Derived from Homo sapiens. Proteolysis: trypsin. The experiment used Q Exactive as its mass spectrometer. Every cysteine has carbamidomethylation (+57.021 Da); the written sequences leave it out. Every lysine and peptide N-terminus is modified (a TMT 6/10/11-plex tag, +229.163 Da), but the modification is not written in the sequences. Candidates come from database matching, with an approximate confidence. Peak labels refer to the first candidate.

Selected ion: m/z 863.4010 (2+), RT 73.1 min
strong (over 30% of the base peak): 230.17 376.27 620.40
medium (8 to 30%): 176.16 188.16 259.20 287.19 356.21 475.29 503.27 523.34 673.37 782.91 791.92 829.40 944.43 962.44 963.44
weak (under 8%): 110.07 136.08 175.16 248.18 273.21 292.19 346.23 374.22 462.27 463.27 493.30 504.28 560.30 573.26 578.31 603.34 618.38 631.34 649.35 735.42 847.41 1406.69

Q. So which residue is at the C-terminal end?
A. Lysine (K)

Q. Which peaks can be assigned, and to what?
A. 620.40 [y3], 230.17 [cleaved tag], 376.27 [y1], 356.21 [b2-H3PO4], 287.19 [b1], 259.20 [a1], 523.34 [y2], 735.42 [y4], 560.30 [b4-H3PO4], 631.34 [b5-H3PO4], 573.26 [a3]

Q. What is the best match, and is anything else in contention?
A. GS[Phospho]FGAM[Oxidation]DDPFK (confident, 99%)